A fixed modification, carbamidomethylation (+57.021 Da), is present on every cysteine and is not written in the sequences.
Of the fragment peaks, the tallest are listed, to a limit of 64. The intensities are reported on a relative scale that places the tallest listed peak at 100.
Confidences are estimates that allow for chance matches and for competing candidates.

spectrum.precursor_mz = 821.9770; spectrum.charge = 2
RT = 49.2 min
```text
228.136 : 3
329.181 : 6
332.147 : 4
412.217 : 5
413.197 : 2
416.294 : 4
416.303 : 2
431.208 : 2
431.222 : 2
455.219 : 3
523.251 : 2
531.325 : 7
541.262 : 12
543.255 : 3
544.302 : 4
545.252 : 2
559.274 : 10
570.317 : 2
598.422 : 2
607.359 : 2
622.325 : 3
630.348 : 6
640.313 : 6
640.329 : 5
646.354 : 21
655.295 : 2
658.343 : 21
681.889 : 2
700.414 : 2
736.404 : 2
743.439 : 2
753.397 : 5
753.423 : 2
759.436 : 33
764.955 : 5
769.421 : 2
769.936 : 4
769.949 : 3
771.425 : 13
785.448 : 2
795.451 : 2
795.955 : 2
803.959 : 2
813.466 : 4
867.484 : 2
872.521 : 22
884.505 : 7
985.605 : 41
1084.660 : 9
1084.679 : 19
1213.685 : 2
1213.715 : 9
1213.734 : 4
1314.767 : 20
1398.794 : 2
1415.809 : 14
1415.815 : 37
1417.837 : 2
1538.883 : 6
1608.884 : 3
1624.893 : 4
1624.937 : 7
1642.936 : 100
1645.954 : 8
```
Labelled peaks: 416.294 (y3 +IKR) | 531.325 (y4 +D) | 646.354 (y5 +D) | 759.436 (y6 +L) | 872.521 (y7 +L) | 985.605 (y8 +L) | 1084.679 (y9 +V) | 1213.715 (y10 +E) | 607.359 (y10^2) | 1314.767 (y11 +T) | 1415.809 (y12 +T) | 764.955 (y13^2 +I) | 228.136 (b2 +NI) | 329.181 (b3 +T) | 559.274 (b5 +TE) | 658.343 (b6 +V) | 771.425 (b7 +L) | 884.505 (b8 +L) | 1398.794 (y12-17) | 412.217 (b4-18) | 413.197 (b4-17) | 541.262 (b5-18) | 640.329 (b6-18) | 753.423 (b7-18) | 867.484 (b8-17) | 630.348 (a6) | 813.466 (precursor-17^2) | 1642.936 (precursor) | 332.147 (internal-TTE)
Peptide: NITTEVLLLDDIKR (prob. 99%)
Theoretical neutral mass: 1641.9301 Da; Error: +5.7 ppm; Bond coverage: 11 of 13; Neutral mass: 1641.939 Da; Stretches of unproven order: I12-R14

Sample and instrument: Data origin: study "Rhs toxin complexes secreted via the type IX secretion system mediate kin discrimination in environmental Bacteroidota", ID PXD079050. Organism of origin: Chryseobacterium nematophagum. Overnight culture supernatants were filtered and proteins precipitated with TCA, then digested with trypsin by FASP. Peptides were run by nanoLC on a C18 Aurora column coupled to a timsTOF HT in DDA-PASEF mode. Sample conditions: material: culture supernatant (secreted proteins); time: overnight culture; extract: TCA precipitation. The peptides result from digestion with trypsin. Mass spectrometer used: timsTOF HT.